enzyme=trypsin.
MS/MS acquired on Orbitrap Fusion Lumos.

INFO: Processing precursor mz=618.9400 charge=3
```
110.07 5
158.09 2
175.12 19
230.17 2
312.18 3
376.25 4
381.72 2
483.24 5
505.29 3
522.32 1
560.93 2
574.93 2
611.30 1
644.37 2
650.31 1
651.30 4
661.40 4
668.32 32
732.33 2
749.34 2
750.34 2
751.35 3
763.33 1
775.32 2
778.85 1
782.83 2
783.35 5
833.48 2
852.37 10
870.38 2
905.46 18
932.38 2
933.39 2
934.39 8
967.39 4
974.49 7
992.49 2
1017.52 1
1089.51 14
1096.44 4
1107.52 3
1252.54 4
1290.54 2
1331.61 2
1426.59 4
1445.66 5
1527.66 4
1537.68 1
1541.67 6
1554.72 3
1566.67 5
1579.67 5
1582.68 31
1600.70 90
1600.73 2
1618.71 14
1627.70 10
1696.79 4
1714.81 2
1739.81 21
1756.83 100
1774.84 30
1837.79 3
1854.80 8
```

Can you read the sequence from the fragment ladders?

The precursor at m/z 618.9400, charge 3+, has a neutral mass of 1853.798 Da.

y fragments, read from the C-terminus, starting with one water and one proton (19.018):
y1 175.12: +156.10 = R
y2 312.18: +137.06 = H
y4 483.24: +171.06 = possibly G + N
y5 611.30: +128.06 = Q
y6 668.32: +57.02 = G
y7 783.35: +115.03 = D
From the last y ion to the intact peptide (MH+): 1071.46 = an open gap

b ladder from the N-terminus, baseline proton = 1.007:
b1 376.25: +375.24 = A with the terminal +304.21
b2 505.29: +129.04 = E
b3 661.40: +156.11 = R
b5 905.46: +244.06 = possibly D + E

Between the cleavages of b 905.46 and y 783.35, by the precursor mass: 167.00 = S(+79.97)

Partial sequence: (tmtpro)-AER(244.06 Da)S(ph)DGQ(171.06 Da)HR.

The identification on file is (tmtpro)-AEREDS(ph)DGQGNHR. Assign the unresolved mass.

ED weighs 244.070, for the gap of 244.06.
GN weighs 171.064, for the gap of 171.06.
The whole peptide comes to 1853.798 Da, against 1853.798 measured.

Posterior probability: 99%
Fragment matches:
110.07  immonium H
158.09  y1-NH3+
175.12  y1+
312.18  y2+
376.25  b1+
483.24  y4+
505.29  b2+
611.30  y5+
644.37  b3-NH3+
651.30  y6-NH3+
661.40  b3+
668.32  y6+
783.35  y7+
852.37  y8-H3PO4+
905.46  b5+
967.39  y9-H3PO4+
974.49  b6-H3PO4+
1089.51  b7-H3PO4+
1096.44  y10-H3PO4+
1252.54  y11-H3PO4+
1331.61  b10-H3PO4+
1445.66  b11-H3PO4+
1854.80  precursor+